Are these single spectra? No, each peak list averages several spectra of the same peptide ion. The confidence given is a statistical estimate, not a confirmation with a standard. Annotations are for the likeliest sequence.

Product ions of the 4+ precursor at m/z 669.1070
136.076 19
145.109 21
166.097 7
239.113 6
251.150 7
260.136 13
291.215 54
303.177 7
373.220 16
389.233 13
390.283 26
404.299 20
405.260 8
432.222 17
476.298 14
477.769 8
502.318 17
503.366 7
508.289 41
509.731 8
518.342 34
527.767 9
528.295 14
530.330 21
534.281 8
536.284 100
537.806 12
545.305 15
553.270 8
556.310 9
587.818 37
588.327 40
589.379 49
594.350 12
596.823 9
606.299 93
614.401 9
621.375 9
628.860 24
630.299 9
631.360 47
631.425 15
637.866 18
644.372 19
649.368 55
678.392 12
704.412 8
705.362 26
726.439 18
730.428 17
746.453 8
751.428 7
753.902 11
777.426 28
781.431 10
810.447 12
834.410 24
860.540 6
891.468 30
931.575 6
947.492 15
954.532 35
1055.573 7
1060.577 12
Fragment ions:
291.215	y1+ +K[+144.1021]
404.299	y2+ +L
518.342	y3+ +N
589.379	y4+ +A
726.439	y5+ +H
954.532	y7+ +PM
477.769	y7++
1055.573	y8+ +T
528.295	y8++
596.823	y9++ +H
753.902	y12++ +SNI
810.447	y13++ +L
260.136	b1+ +[+144.1021]-D
373.220	b2+ +L
536.284	b3+ +Y
649.368	b4+ +I
777.426	b5+ +Q
891.468	b6+ +N
587.818	y9-H2O++
631.360	b4-H2O+
508.289	a3+
621.375	a4+
239.113	internal HT
251.150	internal IH
136.076	imm Y
145.109	whole tag
588.327	y9-H2O++ iso1
Interpretation: [+144.1021]-DLYIQNYLSNIHTPMHANLK[+144.1021]
Probability: 99%
Modified residues: an iTRAQ 4-plex tag on the N-terminus and an iTRAQ 4-plex tag on K20
Chemical formula: C115[13C]6H189N31[15N]2O33S
Theoretical neutral mass: 2672.3988 Da
Matched intensity: 57%
Backbone bonds with an ion: 16 of 19
Order not shown by the fragments: S9-I11, P14-M15

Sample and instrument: Sample species: Plasmodium falciparum. Fragmentation = HCD.